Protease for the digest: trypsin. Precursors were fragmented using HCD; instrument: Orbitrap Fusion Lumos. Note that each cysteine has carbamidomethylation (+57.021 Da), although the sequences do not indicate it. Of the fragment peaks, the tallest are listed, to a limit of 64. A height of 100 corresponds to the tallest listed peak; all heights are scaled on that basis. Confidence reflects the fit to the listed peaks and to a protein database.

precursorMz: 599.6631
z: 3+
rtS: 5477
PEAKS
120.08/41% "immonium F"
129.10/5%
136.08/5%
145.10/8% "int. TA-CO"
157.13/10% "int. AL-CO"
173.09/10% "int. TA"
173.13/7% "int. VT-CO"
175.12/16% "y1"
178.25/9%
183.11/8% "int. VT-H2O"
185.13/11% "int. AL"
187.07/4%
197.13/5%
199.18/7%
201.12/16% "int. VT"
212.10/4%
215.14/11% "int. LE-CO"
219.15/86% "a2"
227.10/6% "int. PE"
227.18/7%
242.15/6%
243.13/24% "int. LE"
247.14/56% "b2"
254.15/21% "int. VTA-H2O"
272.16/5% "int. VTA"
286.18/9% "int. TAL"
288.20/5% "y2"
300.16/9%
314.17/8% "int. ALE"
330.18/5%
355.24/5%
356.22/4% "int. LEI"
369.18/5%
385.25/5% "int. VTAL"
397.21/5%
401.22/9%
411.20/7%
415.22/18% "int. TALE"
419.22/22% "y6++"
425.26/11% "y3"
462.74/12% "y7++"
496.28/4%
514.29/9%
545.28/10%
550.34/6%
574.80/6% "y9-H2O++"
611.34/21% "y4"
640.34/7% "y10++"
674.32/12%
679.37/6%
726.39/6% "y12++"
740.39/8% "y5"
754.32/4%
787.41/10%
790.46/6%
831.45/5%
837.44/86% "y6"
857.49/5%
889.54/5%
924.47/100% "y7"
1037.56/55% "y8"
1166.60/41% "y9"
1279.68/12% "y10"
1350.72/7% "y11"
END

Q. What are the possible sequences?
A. VFVTALEISPEWHIR, 0.99

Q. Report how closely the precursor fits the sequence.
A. The theoretical m/z is 599.6613, which gives an error of +3.0 ppm.

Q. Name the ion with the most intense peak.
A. The peak at m/z 924.47 is the ion y7, which here means the last 7 residues (SPEWHIR), charge 1+.

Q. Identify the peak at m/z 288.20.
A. The ion at m/z 288.20 is y2, corresponding to the last 2 residues (IR), charge 1+.